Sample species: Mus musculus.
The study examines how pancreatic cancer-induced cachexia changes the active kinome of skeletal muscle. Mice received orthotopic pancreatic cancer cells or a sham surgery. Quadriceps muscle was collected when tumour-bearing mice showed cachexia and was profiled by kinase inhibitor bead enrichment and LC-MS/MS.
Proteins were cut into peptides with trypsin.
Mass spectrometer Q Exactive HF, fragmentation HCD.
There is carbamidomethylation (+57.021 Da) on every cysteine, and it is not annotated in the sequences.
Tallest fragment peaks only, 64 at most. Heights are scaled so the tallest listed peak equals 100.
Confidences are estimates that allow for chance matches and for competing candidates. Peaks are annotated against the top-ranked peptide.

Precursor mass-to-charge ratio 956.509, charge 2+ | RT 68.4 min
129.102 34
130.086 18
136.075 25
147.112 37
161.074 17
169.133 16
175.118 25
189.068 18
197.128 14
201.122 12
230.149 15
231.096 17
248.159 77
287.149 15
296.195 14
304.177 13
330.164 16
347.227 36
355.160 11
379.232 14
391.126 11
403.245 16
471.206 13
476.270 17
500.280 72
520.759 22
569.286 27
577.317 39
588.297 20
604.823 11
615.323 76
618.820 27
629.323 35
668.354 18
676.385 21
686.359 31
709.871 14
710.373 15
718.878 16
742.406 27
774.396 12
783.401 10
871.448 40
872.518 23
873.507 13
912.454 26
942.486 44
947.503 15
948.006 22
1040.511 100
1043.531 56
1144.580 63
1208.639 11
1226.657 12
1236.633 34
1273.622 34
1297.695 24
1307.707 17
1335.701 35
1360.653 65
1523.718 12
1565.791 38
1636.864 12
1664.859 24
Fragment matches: 147.11 (y1 +K), 248.16 (y2 +T), 347.23 (y3 +V), 476.27 (y4 +E), 577.32 (y5 +T), 676.39 (y6 +V), 1226.66 (y11), 1297.70 (y12 +A), 304.18 (b2 +FR), 403.25 (b3 +V), 615.32 (b5 +PD), 686.36 (b6 +A), 912.45 (b8 +PE), 1040.51 (b9 +Q), 520.76 (b9++), 569.29 (b10++ +P), 1236.63 (b11 +V), 618.82 (b11++), 1335.70 (b12 +V), 668.35 (b12++), 718.88 (b13++ +T), 1565.79 (b14 +E), 1664.86 (b15 +V), 129.10 (y1-H2O), 130.09 (y1-NH3), 230.15 (y2-H2O), 1208.64 (y11-H2O), 604.82 (y11-H2O++), 287.15 (b2-NH3), 709.87 (b13-H2O++), 774.40 (b14-H2O++), 1307.71 (a12), 1636.86 (a15), 947.50 (precursor-H2O++), 169.13 (internal VP-CO), 197.13 (internal VP), 201.12 (internal VT), 231.10 (internal TE), 296.20 (internal PVV), 330.16 (internal VTE), 355.16 (internal PEQ), 710.37 (b13-H2O++ isotope), 948.01 (precursor-H2O++ isotope)
Potential peptides:
1. FRVPDAPEQPVVTEVTK	99%
Calculated mass: 1911.0102 Da
Intensity explained: 63%
Bonds covered: 13 of 16
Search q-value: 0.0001
From protein: Titin (Ttn, A2ASS6)
Neutral mass: 1911.003 Da
Probable second peptide in the scan: GMSDYSETTAEIEPVER (2+, m/z 957.42): 175.12 (y1), 189.07 (b2), 391.13 (b4), 500.28 (y4), 629.32 (y5), 742.41 (y6), 871.45 (y7), 942.49 (y8), 1043.53 (y9), 1144.58 (y10), 1273.62 (y11), 1360.65 (y12), 1523.72 (y13)